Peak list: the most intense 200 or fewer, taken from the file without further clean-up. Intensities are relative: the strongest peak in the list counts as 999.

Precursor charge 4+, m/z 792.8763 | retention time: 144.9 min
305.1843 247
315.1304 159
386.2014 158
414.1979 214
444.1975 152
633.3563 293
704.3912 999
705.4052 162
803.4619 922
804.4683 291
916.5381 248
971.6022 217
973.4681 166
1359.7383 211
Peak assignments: [(305.1843, "y3"), (315.1304, "b4"), (386.2014, "a5"), (414.1979, "b5"), (633.3563, "y6"), (704.3912, "y7"), (803.4619, "y8"), (804.4683, "y8 isotope"), (916.5381, "y9"), (1359.7383, "y14")]
Rank 1: AGADVVDAAVDSM[Oxidation]SGMTSQPSMGAIVASLQGTK
Reliability: weak, 40%
Could also be: AGADVVDAAVDSMSGM[Oxidation]TSQPSMGAIVASLQGTK (weak, 40%); AGADVVDAAVDSMSGMTSQPSM[Oxidation]GAIVASLQGTK (very weak, 10%)
The fragments leave the site open.
From protein: Pyruvate carboxylase 1 (pyc-1, O17732); Position in protein: 785-817

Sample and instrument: Sample species: Caenorhabditis elegans. Young adult worms sonicated in PTS buffer; biotinylated proteins enriched on streptavidin agarose; reduced, alkylated, trypsin digested, detergent removed, C18 desalted. Sample conditions: material: whole animals, neuronal proteins labelled by TurboID; genotype: pkc-1(nj3) loss of function; pan-neuronal TurboID; time: young adult; extract: streptavidin-enriched proteins, total peptides. Digestion of the proteins employed trypsin. Which instrument and fragmentation? Q Exactive HF and HCD.